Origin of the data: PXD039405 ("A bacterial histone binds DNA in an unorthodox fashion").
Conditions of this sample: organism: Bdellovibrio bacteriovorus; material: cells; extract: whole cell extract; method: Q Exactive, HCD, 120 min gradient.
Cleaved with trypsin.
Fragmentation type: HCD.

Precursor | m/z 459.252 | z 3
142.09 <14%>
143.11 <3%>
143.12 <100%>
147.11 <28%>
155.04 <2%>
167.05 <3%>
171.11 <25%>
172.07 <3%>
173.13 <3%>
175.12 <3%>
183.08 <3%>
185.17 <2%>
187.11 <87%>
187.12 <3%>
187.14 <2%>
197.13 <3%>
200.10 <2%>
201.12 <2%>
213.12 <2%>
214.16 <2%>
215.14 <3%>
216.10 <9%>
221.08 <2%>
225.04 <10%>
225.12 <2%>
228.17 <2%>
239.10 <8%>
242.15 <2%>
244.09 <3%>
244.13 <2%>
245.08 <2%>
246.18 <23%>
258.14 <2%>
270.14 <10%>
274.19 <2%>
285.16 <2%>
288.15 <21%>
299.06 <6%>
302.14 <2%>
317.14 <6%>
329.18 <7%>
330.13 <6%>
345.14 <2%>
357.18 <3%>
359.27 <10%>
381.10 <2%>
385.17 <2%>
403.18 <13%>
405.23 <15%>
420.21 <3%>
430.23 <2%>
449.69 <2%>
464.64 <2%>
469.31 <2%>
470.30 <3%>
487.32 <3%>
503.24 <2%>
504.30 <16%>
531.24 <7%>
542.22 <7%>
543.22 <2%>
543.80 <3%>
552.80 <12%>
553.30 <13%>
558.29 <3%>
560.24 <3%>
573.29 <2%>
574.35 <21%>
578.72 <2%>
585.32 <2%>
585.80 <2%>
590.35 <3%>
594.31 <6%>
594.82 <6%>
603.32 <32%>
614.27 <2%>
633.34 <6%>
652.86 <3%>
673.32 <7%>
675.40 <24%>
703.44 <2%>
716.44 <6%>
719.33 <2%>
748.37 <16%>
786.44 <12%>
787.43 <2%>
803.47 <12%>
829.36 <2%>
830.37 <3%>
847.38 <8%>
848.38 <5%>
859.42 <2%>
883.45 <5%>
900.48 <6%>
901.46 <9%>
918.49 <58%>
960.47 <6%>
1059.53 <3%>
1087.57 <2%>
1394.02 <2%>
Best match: AVTK[+58.0055]DQTSQIVK (moderate, 75%)
Ions assigned: 143.12 [a2], 147.11 [y1], 171.11 [b2], 173.13 [int VT-CO], 201.12 [int VT], 214.16 [int QI-CO], 216.10 [int SQ], 228.17 [y2-H2O], 242.15 [int QI], 244.09 [int DQ], 246.18 [y2], 270.14 [int TK[+58.0055]-H2O], 288.15 [int TK[+58.0055]], 302.14 [int K[+58.0055]D], 317.14 [int QTS], 329.18 [int SQI], 345.14 [int DQT], 359.27 [y3], 385.17 [int TK[+58.0055]D-H2O], 403.18 [int TK[+58.0055]D], 430.23 [int TSQI], 469.31 [y4-H2O], 470.30 [y4-NH3], 487.32 [y4], 531.24 [int TK[+58.0055]DQ], 543.80 [y9-H2O++], 552.80 [y9++], 553.30 [y9++ M+1], 573.29 [b5], 574.35 [y5], 594.31 [y10-H2O++], 594.82 [y10-H2O++ M+1], 603.32 [y10++], 652.86 [y11++], 675.40 [y6], 786.44 [y7-NH3], 803.47 [y7], 900.48 [y8-H2O], 901.46 [y8-NH3], 918.49 [y8], 1087.57 [y9-NH3]